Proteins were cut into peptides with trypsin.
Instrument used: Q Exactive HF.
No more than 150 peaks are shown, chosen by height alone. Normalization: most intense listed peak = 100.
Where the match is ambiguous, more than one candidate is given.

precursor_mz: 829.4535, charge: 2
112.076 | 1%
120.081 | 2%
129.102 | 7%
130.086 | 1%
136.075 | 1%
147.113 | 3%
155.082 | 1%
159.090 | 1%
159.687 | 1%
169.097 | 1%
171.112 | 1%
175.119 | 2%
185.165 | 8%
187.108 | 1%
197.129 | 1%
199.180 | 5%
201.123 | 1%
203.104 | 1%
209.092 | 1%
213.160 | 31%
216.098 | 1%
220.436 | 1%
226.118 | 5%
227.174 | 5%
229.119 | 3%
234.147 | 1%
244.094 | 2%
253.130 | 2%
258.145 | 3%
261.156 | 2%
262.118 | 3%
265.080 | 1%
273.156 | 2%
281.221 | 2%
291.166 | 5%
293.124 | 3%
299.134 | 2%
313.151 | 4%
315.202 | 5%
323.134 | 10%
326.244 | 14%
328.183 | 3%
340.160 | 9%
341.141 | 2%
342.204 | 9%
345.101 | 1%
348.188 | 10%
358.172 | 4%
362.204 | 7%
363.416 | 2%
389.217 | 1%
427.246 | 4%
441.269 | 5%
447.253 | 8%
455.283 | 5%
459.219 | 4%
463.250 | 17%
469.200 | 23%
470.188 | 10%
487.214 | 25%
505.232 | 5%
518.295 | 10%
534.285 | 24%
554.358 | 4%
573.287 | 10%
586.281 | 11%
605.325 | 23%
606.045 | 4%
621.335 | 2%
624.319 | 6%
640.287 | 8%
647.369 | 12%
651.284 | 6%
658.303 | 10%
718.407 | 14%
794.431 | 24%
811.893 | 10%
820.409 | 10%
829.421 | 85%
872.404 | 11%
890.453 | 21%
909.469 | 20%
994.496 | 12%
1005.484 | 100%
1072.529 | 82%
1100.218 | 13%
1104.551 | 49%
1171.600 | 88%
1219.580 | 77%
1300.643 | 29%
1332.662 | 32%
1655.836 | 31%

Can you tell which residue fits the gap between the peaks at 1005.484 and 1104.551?
The gap amounts to 99.067; the matching residue is valine (V) at residue mass 99.068.

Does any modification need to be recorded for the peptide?
Yes. Present: deamidation on N7.

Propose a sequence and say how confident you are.
VLLLDVN(deam)GDISAVSNK
How sure: very high
Other possibilities: none close

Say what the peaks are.
- y10, 1005.484
- y12, 1219.580
- y11, 1104.551
- y13, 1332.662
- b2, 213.160
- y6, 605.325
- y9, 890.453
- b3, 326.244
- y7, 718.407
- y3, 348.188
- y5, 518.295
- int LLD, 342.204
- y4, 447.253
- a2, 185.165
- y1-H2O, 129.102
- int LLDV, 441.269
- int LLLD, 455.283
- b5, 554.358
- y1, 147.113
- int SAV, 258.145
- y2, 261.156
- y1-NH3, 130.086

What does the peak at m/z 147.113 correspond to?
The ion y1 accounts for m/z 147.113: the last residue (K), charge 1+.